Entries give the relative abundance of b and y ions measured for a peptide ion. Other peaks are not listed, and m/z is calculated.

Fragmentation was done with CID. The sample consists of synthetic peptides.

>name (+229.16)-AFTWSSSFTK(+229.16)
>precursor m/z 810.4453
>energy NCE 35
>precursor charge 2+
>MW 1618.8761
m/z;интенсивность;отнесение
301.2073;34;b1
376.2757;26;y1
448.2757;44;b2
477.3234;28;y2
549.3234;53;b3
624.3918;24;y3
660.3453;1;y9^2
711.4238;40;y4
735.4027;33;b4
798.4559;37;y5
822.4348;25;b5
885.4879;100;y6
909.4668;21;b6
996.4988;16;b7
1071.5673;72;y7
1143.5673;13;b8
1172.6149;61;y8
1244.6149;14;b9
1319.6833;44;y9
$$$$

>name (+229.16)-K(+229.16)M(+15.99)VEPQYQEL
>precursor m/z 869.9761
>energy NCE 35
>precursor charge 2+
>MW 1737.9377
m/z;интенсивность;отнесение
587.4281;7;b1
594.3466;19;b6^2
675.8782;26;b7^2
734.4635;4;b2
739.9075;67;b8^2
777.3777;41;y6
804.4288;100;b9^2
833.5319;7;b3
962.5745;56;b4
1187.6858;11;b6
1350.7491;7;b7
$$$$

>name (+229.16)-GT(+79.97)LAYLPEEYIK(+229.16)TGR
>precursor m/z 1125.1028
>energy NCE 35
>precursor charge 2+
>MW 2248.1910
m/z;интенсивность;отнесение
468.2057;6;b2
581.2897;4;b3
612.8429;1;y8^2
652.3268;16;b4
661.3693;5;y9^2
690.4460;12;y4
717.9113;17;y10^2
799.4430;4;y11^2
803.5300;7;y5
815.3902;27;b5
834.9615;5;y12^2
891.5036;9;y13^2
928.4742;39;b6
959.0124;3;b12^2
966.5934;18;y6
1009.5362;6;b13^2
1025.5270;8;b7
1038.0470;6;b14^2
1095.6360;18;y7
1154.5696;5;b8
1224.6786;2;y8
1283.6122;3;b9
1321.7313;100;y9
1434.8154;40;y10
1446.6755;2;b10
1559.7596;2;b11
1597.8788;30;y11
1668.9159;19;y12
1781.9999;31;y13
1917.0175;1;b12
$$$$